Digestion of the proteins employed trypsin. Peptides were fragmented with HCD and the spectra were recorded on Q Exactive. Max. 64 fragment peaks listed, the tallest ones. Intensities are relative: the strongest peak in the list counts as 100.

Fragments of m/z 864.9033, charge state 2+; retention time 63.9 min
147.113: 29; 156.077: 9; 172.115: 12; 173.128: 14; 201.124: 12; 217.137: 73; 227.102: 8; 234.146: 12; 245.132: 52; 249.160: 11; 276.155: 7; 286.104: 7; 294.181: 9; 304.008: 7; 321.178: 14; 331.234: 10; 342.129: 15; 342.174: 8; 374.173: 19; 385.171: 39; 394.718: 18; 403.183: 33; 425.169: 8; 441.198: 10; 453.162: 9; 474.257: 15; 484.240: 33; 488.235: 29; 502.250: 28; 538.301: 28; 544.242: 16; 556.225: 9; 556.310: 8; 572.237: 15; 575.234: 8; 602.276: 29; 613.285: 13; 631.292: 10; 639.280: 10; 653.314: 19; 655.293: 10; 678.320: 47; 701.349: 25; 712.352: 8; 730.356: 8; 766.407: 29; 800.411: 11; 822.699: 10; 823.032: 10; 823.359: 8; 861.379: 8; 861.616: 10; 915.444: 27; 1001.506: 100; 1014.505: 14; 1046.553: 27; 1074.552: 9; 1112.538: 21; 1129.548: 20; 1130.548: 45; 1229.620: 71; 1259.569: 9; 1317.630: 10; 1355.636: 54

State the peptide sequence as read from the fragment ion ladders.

In neutral form, the 2+ precursor at m/z 864.9033 has a mass of 1727.792 Da.

y series (read from the C-terminus; start 19.018, water plus a proton):
y1 147.113: +128.095 = K
y2 276.155: +129.042 = E
y4 488.235: +212.080 = perhaps D + P (order unknown)
y5 602.276: +114.041 = N
y6 701.349: +99.073 = V
y7 800.411: +99.062 = V
y8 915.444: +115.033 = D
y9 1014.505: +99.061 = V
y10 1129.548: +115.043 = D
y12 1355.636: +226.088 = perhaps E + P (order unknown)
Between the last y ion and the whole peptide (MH+): 373.16 = an unresolved gap

b ladder (N-terminus first), start = proton (1.007):
b2 245.132: +244.125 = perhaps F + P, or L/I + M (order unknown)
b3 374.173: +129.041 = E

Partial sequence: (244.125 Da)E(226.088 Da)DVDVVN(212.080 Da)EK.

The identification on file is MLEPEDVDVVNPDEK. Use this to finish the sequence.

244.125 = ML (calculated 244.125)
226.088 = PE (calculated 226.095)
212.080 = PD (calculated 212.080)
The whole peptide comes to 1727.792 Da, against 1727.792 measured.

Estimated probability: 99%
Marked peaks: [(147.113, "y1"), (276.155, "y2"), (488.235, "y4"), (602.276, "y5"), (701.349, "y6"), (800.411, "y7"), (915.444, "y8"), (1014.505, "y9"), (1129.548, "y10"), (1355.636, "y12"), (678.320, "y12 2+"), (245.132, "b2"), (374.173, "b3"), (217.137, "a2"), (342.129, "int PED"), (441.198, "int PEDV"), (556.225, "int PEDVD"), (655.293, "int PEDVDV")]